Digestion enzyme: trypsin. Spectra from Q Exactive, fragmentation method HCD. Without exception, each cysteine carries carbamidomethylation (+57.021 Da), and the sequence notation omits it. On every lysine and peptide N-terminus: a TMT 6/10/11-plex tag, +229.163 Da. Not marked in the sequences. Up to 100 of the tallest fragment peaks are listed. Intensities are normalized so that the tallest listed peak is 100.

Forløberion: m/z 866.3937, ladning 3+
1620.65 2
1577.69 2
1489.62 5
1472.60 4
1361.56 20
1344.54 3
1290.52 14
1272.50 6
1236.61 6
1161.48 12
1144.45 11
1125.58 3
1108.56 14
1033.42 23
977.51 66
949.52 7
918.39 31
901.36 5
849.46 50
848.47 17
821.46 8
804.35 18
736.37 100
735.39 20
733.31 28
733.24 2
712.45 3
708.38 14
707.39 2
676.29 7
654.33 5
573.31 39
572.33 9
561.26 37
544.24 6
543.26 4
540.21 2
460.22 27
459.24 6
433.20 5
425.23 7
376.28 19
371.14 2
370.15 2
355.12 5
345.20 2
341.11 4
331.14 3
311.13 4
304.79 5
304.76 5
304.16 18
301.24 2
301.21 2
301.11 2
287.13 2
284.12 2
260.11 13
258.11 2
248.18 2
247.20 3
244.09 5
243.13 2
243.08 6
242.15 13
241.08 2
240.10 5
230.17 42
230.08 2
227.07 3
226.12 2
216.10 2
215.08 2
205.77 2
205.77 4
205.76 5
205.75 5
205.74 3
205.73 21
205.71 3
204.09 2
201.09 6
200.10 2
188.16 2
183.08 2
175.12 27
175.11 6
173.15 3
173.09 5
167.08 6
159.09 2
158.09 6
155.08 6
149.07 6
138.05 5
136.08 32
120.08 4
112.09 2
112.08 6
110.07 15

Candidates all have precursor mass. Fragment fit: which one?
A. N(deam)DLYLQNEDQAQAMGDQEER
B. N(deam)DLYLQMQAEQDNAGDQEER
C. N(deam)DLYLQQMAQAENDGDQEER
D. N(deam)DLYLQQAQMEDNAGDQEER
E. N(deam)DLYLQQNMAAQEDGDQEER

It is B, N(deam)DLYLQMQAEQDNAGDQEER.

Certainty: 99%
Peak identities:
imm(R-NH3): 112.09
imm(Y): 136.08
y1-NH3: 158.09
AE-CO internal: 173.09
y1: 175.12
AE-H2O internal: 183.08
QA internal: 200.10
AE internal: 201.09
QD-CO internal: 216.10
DN internal: 230.08
cleaved tag: 230.17
EQ-H2O internal: 240.10
LQ internal: 242.15
QD internal: 244.09
EQ internal: 258.11
QM internal: 260.11
y2-NH3: 287.13
DNA internal: 301.11
y2: 304.16
MQA internal: 331.14
b1: 345.20
y3: 433.20
b2: 460.22
y4-H2O: 543.26
y4-NH3: 544.24
y4: 561.26
b3: 573.31
y5: 676.29
a4: 708.38
y6: 733.31
b4: 736.37
y7: 804.35
a5: 821.46
b5: 849.46
y8-NH3: 901.36
y8: 918.39
a6: 949.52
b6: 977.51
y9: 1033.42
b7: 1108.56
y10-NH3: 1144.45
y10: 1161.48
b8: 1236.61
y11-H2O: 1272.50
y11: 1290.52
y12-NH3: 1344.54
y12: 1361.56
y13-NH3: 1472.60
y13: 1489.62
y14: 1620.65